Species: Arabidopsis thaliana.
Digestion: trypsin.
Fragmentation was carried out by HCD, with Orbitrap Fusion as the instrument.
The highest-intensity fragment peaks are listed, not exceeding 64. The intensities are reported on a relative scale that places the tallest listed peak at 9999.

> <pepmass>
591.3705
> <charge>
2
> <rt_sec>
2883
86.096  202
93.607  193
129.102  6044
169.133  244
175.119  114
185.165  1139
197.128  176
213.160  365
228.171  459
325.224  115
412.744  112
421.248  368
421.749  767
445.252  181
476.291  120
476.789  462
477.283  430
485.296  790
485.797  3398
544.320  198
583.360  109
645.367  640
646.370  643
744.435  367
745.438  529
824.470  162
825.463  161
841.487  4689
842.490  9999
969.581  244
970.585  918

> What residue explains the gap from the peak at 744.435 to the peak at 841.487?
The match is proline (P): gap 97.052, residue mass 97.053.

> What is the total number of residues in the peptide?
Its length is 11 residues.

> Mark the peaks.
175.12 y1 +R | 445.25 y4 +NVG | 544.32 y5 +V | 645.37 y6 +T | 744.44 y7 +V | 841.49 y8 +P | 421.25 y8^2+ | 969.58 y9 +K | 485.30 y9^2+ | 213.16 b2 +LV | 476.29 y9-18^2+ | 185.17 a2 | 325.22 VKP internal | 86.10 immonium L/I

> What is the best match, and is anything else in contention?
  LVKPVTVNVGR - 0.99

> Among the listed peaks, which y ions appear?
y1, y4, y5, y6, y7, y8 and y9.